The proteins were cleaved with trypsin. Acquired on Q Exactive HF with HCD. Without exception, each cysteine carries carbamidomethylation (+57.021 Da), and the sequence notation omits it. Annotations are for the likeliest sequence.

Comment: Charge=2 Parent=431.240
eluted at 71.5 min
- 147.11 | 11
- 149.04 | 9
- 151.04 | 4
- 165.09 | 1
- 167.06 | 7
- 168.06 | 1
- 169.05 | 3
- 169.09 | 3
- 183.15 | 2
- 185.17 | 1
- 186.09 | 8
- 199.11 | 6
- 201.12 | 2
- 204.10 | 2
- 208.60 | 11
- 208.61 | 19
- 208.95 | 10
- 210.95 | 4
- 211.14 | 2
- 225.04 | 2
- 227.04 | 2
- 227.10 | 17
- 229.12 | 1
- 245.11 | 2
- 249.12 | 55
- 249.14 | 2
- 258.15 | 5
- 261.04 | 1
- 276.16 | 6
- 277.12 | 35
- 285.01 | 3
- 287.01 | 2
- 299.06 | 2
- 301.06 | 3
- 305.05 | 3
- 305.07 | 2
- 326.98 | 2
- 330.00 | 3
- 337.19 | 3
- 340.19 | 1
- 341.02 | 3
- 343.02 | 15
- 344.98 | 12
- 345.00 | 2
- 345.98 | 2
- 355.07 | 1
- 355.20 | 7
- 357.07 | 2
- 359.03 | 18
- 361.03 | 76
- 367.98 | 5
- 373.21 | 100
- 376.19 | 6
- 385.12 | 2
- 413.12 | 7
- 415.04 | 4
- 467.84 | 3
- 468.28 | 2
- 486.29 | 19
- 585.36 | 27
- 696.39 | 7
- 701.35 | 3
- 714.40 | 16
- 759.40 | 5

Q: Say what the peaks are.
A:
147.11 y1
183.15 int. LP-CO
199.11 int. PE-CO
201.12 int. EV-CO
211.14 int. LP
227.10 int. PE
229.12 int. EV
249.12 a2
258.15 y2-H2O
276.16 y2
277.12 b2
340.19 int. LPE
355.20 y3-H2O
373.21 y3
376.19 b3
468.28 y4-H2O
486.29 y4
585.36 y5
696.39 y6-H2O
714.40 y6

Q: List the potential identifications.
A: FEVLPEK [99%]

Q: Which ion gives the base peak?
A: m/z 373.21 represents y3, namely the last 3 residues (PEK), charge 1+.